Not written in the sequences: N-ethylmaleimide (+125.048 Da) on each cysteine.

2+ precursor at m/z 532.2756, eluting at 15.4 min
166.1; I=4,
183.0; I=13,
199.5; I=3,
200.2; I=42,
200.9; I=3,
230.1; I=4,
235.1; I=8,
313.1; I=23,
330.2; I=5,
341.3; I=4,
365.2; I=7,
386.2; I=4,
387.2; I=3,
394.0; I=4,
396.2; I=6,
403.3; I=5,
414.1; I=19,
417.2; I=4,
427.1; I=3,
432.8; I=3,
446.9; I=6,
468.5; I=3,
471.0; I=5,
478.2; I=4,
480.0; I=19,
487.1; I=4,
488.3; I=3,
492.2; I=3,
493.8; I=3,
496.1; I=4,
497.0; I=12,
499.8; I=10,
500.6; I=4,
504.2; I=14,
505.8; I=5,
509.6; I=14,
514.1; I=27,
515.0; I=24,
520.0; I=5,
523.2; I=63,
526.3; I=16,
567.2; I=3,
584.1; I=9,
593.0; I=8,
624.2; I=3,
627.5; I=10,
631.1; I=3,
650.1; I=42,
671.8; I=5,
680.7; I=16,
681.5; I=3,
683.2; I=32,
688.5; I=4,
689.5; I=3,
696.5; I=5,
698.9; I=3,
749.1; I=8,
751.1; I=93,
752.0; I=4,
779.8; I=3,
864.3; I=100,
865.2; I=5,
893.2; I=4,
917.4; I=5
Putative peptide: AQITGLDM[Oxidation]AK, firm
PTMs: oxidation on M8
Error: -1.2 ppm
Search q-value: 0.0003
Stretches of unproven order: D7-A9
Assignments: b2-NH3 = 183.0; b2 = 200.2; b3 = 313.1; a4 = 386.2; b4-H2O = 396.2; b4 = 414.1; b5 = 471.0; y4 = 480.0; y9++ = 497.0; prec-H2O++ = 523.2; b6-NH3 = 567.2; b6 = 584.1; y6 = 650.1; y7 = 751.1; y7 13C = 752.0; y8 = 864.3; y8 13C = 865.2; b9 = 917.4

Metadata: The proteins had been digested by trypsin. Acquired on Orbitrap Fusion Lumos with CID. Fragment masses are of low resolution, good to about 0.5 m/z.